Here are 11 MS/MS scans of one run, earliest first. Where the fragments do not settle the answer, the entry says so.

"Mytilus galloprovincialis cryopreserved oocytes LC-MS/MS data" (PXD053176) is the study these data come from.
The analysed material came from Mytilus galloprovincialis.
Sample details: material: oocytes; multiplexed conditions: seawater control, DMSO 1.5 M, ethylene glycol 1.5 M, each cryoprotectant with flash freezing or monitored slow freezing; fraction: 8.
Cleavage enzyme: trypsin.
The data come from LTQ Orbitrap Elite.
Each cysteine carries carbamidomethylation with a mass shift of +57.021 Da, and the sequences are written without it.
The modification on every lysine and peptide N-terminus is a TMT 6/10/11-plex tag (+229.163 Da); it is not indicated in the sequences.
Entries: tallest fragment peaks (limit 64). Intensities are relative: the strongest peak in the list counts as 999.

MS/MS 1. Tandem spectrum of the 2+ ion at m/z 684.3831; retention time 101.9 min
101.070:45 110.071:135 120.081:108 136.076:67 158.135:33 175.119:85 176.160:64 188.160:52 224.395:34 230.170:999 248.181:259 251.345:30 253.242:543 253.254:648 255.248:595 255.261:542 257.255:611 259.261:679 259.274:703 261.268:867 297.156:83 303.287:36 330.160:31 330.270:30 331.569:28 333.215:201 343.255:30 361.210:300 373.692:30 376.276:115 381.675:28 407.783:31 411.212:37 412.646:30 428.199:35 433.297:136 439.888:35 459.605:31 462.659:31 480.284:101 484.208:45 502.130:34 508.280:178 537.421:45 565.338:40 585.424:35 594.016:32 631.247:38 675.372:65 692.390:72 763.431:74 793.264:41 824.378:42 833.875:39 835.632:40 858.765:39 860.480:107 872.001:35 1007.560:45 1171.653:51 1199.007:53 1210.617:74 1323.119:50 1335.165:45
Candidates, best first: {"MFPAQMGK": "99%"}
Precursor error: +0.7 ppm | Taxon: Mytilus galloprovincialis | Neutral mass: 1366.752 Da | Residues whose order the peaks leave open: Q5-M6
Fragment matches: 101.070 is Q immonium, 120.081 is F immonium, 230.170 is cleaved tag, 333.215 is a1+, 361.210 is b1+, 376.276 is y1+, 433.297 is y2+, 480.284 is a2+, 508.280 is b2+, 675.372 is prec-H2O++, 692.390 is y4+, 763.431 is y5+, 860.480 is y6+, 1007.560 is y7+

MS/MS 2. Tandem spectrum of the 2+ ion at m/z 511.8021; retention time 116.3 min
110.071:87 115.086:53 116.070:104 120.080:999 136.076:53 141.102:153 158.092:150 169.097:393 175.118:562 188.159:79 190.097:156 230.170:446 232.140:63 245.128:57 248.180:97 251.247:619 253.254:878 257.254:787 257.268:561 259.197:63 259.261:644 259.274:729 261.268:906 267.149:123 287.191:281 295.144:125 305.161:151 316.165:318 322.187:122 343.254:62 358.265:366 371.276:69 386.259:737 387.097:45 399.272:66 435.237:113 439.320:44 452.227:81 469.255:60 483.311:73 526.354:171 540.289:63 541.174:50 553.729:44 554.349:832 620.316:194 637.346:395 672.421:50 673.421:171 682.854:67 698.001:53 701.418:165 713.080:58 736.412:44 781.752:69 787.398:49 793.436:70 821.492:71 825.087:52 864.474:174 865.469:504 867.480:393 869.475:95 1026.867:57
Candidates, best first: {"GVPAFFR": "99%"}
Precursor error: -1.5 ppm | Taxon: Mytilus galloprovincialis | Neutral mass: 1021.590 Da | Residues whose order the peaks leave open: none
Fragment matches: 120.080 is F immonium, 158.092 is y1-NH3+, 175.118 is y1+, 230.170 is cleaved tag, 259.197 is a1+, 287.191 is b1+, 305.161 is y2-NH3+, 316.165 is internal PAF, 322.187 is y2+, 358.265 is a2+, 386.259 is b2+, 452.227 is y3-NH3+, 469.255 is y3+, 483.311 is b3+, 526.354 is a4+, 540.289 is y4+, 554.349 is b4+, 620.316 is y5-NH3+, 637.346 is y5+, 673.421 is a5+, 701.418 is b5+, 736.412 is y6+

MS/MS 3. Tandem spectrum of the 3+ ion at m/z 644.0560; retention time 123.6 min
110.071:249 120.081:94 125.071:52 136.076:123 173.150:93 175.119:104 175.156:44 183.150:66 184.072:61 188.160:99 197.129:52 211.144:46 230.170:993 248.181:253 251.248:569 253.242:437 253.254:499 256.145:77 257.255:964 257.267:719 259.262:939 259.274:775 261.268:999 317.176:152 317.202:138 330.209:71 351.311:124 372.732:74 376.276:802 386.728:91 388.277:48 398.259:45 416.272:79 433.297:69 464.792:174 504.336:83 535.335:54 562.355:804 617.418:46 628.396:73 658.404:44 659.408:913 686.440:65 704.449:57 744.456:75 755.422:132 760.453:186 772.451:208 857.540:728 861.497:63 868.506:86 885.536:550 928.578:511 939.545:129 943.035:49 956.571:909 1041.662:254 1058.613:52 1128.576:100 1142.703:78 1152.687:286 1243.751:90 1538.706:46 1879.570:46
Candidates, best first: {"RIEGSLALTTPWK": "99%"}
Precursor error: +0.4 ppm | Taxon: Mytilus galloprovincialis | Neutral mass: 1929.146 Da | Residues whose order the peaks leave open: R1-E3, G4-S5
Fragment matches: 230.170 is cleaved tag, 330.209 is y3++, 376.276 is y1+, 386.728 is b5++, 535.335 is b8++, 562.355 is y2+, 628.396 is b3+, 659.408 is y3+, 744.456 is a5+, 755.422 is b5-NH3+, 760.453 is y4+, 772.451 is b5+, 857.540 is a6+, 861.497 is y5+, 868.506 is b6-NH3+, 885.536 is b6+, 928.578 is a7+, 939.545 is b7-NH3+, 956.571 is b7+, 1152.687 is b9-H2O+

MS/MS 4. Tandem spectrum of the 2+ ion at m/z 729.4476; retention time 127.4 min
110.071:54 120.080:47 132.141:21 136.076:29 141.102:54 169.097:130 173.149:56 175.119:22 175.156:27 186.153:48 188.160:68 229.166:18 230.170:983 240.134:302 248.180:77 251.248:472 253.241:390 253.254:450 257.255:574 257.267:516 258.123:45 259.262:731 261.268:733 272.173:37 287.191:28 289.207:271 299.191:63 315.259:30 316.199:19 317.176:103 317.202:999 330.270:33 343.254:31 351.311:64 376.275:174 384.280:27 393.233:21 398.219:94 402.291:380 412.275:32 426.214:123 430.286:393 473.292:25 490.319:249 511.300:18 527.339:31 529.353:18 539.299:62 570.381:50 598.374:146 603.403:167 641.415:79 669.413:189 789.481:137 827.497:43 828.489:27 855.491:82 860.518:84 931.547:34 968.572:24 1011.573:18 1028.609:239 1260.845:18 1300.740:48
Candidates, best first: {"SIPAAWINK": "99%"}
Precursor error: -0.1 ppm | Neutral mass: 1456.881 Da | Residues whose order the peaks leave open: none
Fragment matches: 230.170 is cleaved tag, 240.134 is internal PAA, 289.207 is a1+, 317.202 is b1+, 376.275 is y1+, 402.291 is a2+, 412.275 is b2-H2O+, 426.214 is internal PAAW, 430.286 is b2+, 473.292 is y2-NH3+, 490.319 is y2+, 527.339 is b3+, 539.299 is internal PAAWI, 570.381 is a4+, 598.374 is b4+, 603.403 is y3+, 641.415 is a5+, 669.413 is b5+, 789.481 is y4+, 827.497 is a6+, 855.491 is b6+, 860.518 is y5+, 931.547 is y6+, 968.572 is b7+, 1011.573 is y7-NH3+, 1028.609 is y7+

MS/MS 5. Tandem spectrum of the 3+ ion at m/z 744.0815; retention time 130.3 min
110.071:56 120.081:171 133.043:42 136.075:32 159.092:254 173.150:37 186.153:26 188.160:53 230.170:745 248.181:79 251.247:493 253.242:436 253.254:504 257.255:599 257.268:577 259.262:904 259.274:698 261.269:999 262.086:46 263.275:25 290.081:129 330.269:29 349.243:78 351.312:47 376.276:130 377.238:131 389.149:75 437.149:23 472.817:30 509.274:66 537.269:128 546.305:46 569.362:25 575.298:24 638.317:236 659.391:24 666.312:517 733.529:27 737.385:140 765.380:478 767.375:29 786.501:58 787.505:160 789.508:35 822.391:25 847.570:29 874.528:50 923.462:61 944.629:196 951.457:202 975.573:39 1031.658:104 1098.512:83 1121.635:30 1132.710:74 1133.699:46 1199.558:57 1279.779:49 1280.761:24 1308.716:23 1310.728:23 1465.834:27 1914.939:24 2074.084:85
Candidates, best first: {"FCEVWFTSPNKK": "99%"}
Precursor error: +0.1 ppm | Neutral mass: 2229.223 Da | Residues whose order the peaks leave open: none
Fragment matches: 120.081 is F immonium, 133.043 is C(cam) immonium, 159.092 is W immonium, 230.170 is cleaved tag, 349.243 is a1+, 376.276 is y1+, 377.238 is b1+, 389.149 is internal CEV, 472.817 is y4++, 509.274 is a2+, 537.269 is b2+, 569.362 is internal PNK, 638.317 is a3+, 666.312 is b3+, 733.529 is y2+, 737.385 is a4+, 765.380 is b4+, 847.570 is y3+, 923.462 is a5+, 944.629 is y4+, 951.457 is b5+, 1031.658 is y5+, 1098.512 is b6+, 1132.710 is y6+, 1199.558 is b7+, 1279.779 is y7+, 1465.834 is y8+

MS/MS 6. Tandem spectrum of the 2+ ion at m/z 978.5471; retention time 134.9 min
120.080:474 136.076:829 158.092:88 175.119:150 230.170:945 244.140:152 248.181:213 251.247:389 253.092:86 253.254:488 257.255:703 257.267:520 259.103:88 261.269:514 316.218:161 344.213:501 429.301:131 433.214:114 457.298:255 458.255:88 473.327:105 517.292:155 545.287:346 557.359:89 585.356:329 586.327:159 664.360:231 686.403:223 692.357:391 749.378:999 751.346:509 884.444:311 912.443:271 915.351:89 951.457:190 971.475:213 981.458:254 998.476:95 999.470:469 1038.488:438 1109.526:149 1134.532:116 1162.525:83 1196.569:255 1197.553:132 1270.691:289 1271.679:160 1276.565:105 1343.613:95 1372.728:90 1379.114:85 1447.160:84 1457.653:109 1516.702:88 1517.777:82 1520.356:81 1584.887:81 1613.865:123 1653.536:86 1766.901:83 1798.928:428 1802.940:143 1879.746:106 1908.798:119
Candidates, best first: {"NLQTPVFNNLPNSIR": "90%"}
Precursor error: +0.3 ppm | Taxon: Mytilus galloprovincialis | Neutral mass: 1955.080 Da | Residues whose order the peaks leave open: P5-L10, P11-I14
Fragment matches: 120.080 is F immonium, 158.092 is y1-NH3+, 175.119 is y1+, 230.170 is cleaved tag, 316.218 is a1+, 344.213 is b1+, 429.301 is a2+, 457.298 is b2+, 557.359 is a3+, 585.356 is b3+, 586.327 is y5+, 686.403 is b4+, 1270.691 is y11+
Apparently also in the isolation window: GGGGSFGYSYGGGSGGGFSASSLGGGFGGGSR (3+), giving 433.214 is y5+, 458.255 is b4+, 545.287 is b5+, 692.357 is b6+, 749.378 is b7+, 751.346 is y9+, 912.443 is b8+, 999.470 is b9+, 1196.569 is y14+

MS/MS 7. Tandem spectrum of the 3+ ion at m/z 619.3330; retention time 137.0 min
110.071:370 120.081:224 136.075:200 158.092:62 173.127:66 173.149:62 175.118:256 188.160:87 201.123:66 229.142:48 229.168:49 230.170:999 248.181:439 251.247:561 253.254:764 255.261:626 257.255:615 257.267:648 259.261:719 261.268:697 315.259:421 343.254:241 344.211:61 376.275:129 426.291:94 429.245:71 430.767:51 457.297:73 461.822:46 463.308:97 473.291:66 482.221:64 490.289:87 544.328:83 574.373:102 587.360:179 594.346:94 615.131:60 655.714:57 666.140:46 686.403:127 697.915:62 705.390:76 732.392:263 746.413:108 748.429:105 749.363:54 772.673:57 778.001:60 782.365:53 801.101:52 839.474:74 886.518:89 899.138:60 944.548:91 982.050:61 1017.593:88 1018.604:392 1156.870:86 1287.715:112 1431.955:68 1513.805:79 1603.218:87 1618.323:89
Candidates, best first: {"NLSMGMNLATMSK": "90%"}
Precursor error: +0.0 ppm | Taxon: Mytilus galloprovincialis | Neutral mass: 1854.977 Da | Residues whose order the peaks leave open: M4-G5, M6-T10
Fragment matches: 230.170 is cleaved tag, 344.211 is b1+, 376.275 is y1+, 457.297 is b2+, 463.308 is y2+, 544.328 is b3+, 594.346 is y3+, 732.392 is b5+, 748.429 is y5-H2O+

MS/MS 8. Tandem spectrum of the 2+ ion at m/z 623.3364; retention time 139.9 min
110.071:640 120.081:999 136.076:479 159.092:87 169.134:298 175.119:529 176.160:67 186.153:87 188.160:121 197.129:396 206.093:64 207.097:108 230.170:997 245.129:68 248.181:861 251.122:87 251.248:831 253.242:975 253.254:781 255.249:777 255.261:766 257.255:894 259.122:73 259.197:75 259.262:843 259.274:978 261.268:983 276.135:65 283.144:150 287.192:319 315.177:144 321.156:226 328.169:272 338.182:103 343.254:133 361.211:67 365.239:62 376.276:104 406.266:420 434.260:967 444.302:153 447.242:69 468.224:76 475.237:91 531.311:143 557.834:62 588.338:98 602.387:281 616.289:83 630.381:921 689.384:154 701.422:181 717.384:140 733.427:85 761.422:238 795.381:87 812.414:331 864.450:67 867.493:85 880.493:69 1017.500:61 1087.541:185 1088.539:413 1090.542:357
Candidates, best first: {"GFPVMFYR": "99%"}
Precursor error: +0.3 ppm | Neutral mass: 1244.658 Da | Residues whose order the peaks leave open: none
Fragment matches: 120.081 is F immonium, 136.076 is Y immonium, 175.119 is y1+, 230.170 is cleaved tag, 259.197 is a1+, 287.192 is b1+, 321.156 is y2-NH3+, 328.169 is internal PVM, 338.182 is y2+, 406.266 is a2+, 434.260 is b2+, 468.224 is y3-NH3+, 475.237 is internal FPVM, 531.311 is b3+, 602.387 is a4+, 616.289 is y4+, 630.381 is b4+, 733.427 is a5+, 761.422 is b5+, 795.381 is y6-NH3+, 812.414 is y6+

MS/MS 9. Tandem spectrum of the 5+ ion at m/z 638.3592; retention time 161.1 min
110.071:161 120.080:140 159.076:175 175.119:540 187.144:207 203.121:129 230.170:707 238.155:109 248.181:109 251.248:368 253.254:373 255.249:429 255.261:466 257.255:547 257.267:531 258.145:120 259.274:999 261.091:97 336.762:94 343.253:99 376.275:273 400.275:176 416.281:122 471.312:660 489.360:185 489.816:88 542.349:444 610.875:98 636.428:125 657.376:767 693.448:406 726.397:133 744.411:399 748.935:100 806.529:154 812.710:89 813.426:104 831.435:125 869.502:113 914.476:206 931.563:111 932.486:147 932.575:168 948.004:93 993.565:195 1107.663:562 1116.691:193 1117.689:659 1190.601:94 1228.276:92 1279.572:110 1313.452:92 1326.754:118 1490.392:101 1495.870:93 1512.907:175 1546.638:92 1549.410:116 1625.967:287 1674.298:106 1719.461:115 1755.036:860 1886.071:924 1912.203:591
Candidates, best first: {"GLAADSSTISAVMELAVGDRVFVKHR": "90%"}
Precursor error: +0.2 ppm | Taxon: Mytilus galloprovincialis | Neutral mass: 3186.760 Da | Residues whose order the peaks leave open: G1-L2, I9-V12, A16-H25
Fragment matches: 110.071 is H immonium, 120.080 is F immonium, 175.119 is y1+, 230.170 is cleaved tag, 258.145 is internal SAV, 400.275 is b2+, 471.312 is b3+, 542.349 is b4+, 657.376 is b5+, 726.397 is b6-H2O+, 744.411 is b6+, 813.426 is b7-H2O+, 831.435 is b7+, 869.502 is y13-NH3++, 914.476 is b8-H2O+, 932.486 is b8+, 1495.870 is y11-NH3+, 1512.907 is y11+, 1625.967 is y12+, 1755.036 is y13+, 1886.071 is y14+

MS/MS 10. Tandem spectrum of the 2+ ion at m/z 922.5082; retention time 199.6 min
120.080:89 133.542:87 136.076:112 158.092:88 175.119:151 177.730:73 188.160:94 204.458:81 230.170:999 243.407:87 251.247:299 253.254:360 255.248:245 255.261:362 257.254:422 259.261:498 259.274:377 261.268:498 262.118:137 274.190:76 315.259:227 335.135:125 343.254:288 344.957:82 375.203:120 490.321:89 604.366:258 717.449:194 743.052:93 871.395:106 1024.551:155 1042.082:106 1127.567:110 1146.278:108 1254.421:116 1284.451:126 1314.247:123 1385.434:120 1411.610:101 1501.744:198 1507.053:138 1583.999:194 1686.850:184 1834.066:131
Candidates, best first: {"LFNLFCLYGNVVR": "99%"}
Precursor error: +0.1 ppm | Neutral mass: 1843.002 Da | Residues whose order the peaks leave open: F5-C6, L7-V11
Fragment matches: 120.080 is F immonium, 136.076 is Y immonium, 158.092 is y1-NH3+, 175.119 is y1+, 230.170 is cleaved tag, 274.190 is y2+, 315.259 is a1+, 335.135 is internal YGN, 343.254 is b1+, 375.203 is internal FNL, 490.321 is b2+, 604.366 is b3+, 717.449 is b4+, 1024.551 is b6+, 1127.567 is y9+

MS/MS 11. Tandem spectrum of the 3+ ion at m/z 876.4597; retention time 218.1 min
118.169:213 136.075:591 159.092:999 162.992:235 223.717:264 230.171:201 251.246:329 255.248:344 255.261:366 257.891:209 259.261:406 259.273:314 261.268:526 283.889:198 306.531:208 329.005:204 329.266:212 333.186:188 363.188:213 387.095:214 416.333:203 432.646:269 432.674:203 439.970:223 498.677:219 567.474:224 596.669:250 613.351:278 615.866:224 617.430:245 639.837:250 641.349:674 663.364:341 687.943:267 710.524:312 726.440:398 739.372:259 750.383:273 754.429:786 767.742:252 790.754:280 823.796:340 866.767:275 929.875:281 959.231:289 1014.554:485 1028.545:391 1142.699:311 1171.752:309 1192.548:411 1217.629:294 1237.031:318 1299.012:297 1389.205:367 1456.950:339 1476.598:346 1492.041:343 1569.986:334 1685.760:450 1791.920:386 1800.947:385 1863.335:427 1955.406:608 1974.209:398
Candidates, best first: {"YTFLPYWYTVFYNTYK": "60%", "something else": "40%"}
Neutral mass: 2626.357 Da
Fragment matches: 136.075 is Y immonium, 159.092 is W immonium, 230.171 is cleaved tag, 613.351 is a3+, 641.349 is b3+, 726.440 is a4+, 754.429 is b4+, 1014.554 is b6+